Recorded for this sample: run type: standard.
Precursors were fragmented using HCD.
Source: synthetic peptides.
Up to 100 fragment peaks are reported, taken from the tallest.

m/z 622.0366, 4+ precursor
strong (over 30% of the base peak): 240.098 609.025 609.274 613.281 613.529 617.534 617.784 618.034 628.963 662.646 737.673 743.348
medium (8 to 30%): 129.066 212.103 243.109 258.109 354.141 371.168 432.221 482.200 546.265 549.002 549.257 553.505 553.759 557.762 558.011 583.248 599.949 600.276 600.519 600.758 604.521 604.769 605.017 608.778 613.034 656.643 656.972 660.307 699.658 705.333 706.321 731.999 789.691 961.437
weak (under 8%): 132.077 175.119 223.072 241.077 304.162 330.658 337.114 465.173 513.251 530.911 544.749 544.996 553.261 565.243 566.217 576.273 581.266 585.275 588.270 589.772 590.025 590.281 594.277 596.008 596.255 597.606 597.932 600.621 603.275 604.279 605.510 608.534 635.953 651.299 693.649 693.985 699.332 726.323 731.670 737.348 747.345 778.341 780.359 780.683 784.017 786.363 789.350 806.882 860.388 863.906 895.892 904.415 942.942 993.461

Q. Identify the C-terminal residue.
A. Arginine, R.

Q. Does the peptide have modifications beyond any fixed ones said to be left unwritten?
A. None to report.

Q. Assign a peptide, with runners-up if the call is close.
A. EQNQTSANNMRHLTAENNQER
Confidence: 99%
Next best: none

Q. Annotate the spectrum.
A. 175.119 (y(1)), 240.098 (b(2)-H2O), 243.109 (internal QN), 258.109 (b(2)), 304.162 (y(2)), 330.658 (y(5)(2+)), 354.141 (b(3)-H2O), 371.168 (internal QNQ), 432.221 (y(3)), 482.200 (b(4)-H2O), 546.265 (y(4)), 557.762 (y(19)(4+)), 558.011 (y(19)(4+) M+1), 576.273 (y(14)(3+)), 583.248 (b(5)-H2O), 599.949 (y(15)(3+)), 617.534 (precursor-H2O(4+)), 617.784 (precursor-NH3(4+)), 618.034 (precursor-NH3(4+) M+1), 628.963 (y(16)(3+)), 660.307 (y(5)), 662.646 (y(17)(3+)), 705.333 (y(18)(3+)), 743.348 (y(19)(3+)), 789.350 (y(6)), 806.882 (y(13)(2+)), 860.388 (y(7)), 863.906 (y(14)(2+)), 904.415 (b(16)-H2O(2+)), 942.942 (y(16)(2+)), 961.437 (y(8)), 993.461 (y(17)(2+))